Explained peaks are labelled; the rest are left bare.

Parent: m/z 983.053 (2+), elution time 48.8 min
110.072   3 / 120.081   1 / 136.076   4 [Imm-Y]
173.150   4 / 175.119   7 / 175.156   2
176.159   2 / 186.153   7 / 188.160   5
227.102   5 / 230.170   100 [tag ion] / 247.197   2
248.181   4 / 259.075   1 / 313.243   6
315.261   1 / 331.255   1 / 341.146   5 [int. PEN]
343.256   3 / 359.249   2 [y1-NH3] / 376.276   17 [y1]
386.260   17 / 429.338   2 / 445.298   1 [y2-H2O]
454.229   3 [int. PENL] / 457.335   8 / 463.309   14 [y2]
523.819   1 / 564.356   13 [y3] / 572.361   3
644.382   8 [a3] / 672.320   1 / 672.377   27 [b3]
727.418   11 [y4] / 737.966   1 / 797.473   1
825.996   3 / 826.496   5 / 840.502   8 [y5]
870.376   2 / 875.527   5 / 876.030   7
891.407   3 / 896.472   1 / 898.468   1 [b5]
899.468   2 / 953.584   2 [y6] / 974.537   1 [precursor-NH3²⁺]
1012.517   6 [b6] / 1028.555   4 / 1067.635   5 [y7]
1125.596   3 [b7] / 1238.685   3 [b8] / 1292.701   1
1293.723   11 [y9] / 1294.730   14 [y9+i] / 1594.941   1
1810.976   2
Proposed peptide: [+229.1629]-DVK[+100.0160]PENLLYTSK[+229.1629]
Posterior probability: 0.90
Lower-ranked matches: none found
Modifications: a TMT 6/10/11-plex tag on the N-terminus, succinylation on K3 and a TMT 6/10/11-plex tag on K12 | Formula: C83[13C]8H147N17[15N]2O28 | Calculated monoisotopic mass: 1964.0872 Da | Bond coverage: 8 of 11 | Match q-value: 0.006 | Neutral mass: 1964.091 Da

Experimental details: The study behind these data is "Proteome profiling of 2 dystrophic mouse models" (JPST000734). Taxonomy: Mus musculus. Experimental condition: strain: C57BL/6 background; material: tibialis anterior muscle; health: mixed: healthy and Duchenne muscular dystrophy models; time: 80 weeks of age; multiplexed genotypes: wild type, mdx, mdx52 (3 mice each); fraction: IEF fraction 25. The protease here was trypsin. Acquisition: HCD on Q Exactive.